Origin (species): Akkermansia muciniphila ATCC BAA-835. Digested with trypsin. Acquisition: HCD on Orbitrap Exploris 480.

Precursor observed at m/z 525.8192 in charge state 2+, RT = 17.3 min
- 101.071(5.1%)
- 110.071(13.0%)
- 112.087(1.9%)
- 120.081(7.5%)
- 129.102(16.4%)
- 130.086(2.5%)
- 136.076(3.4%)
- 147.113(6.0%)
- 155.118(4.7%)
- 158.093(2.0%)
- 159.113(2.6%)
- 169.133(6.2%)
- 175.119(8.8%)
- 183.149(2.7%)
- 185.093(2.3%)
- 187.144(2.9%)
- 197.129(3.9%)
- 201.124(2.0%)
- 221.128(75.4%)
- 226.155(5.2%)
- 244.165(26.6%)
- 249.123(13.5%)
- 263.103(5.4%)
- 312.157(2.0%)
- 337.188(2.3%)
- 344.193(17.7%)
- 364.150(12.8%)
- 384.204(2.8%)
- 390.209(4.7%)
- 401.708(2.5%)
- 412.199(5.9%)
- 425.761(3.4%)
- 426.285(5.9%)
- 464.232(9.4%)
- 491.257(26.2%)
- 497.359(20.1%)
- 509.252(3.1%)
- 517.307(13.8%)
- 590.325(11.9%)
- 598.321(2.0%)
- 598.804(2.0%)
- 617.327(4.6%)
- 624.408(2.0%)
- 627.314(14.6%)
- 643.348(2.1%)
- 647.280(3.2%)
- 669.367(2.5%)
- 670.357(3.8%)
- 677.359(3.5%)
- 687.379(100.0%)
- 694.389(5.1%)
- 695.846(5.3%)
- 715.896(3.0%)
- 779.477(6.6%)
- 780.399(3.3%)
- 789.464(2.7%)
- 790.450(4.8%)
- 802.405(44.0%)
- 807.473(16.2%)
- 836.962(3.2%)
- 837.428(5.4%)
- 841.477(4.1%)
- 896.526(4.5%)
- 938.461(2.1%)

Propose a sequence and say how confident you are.
[Delta:H(2)C(2)]-KGQSPLGLPK
Conf.: probable, 85%
Other candidates: none in contention

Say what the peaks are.
101.071 → immonium Q
129.102 → y1-H2O
130.086 → y1-NH3
147.113 → y1
155.118 → b1
226.155 → y2-H2O
244.165 → y2
517.307 → prec-NH3++
624.408 → y6
677.359 → b7-NH3
694.389 → b7
779.477 → a8
789.464 → b8-H2O
790.450 → b8-NH3
807.473 → b8
896.526 → y9

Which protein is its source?
Small basic protein (Amuc_0243, B2UMD7), residues 37 to 46.

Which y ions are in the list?
y1, y2, y6 and y9.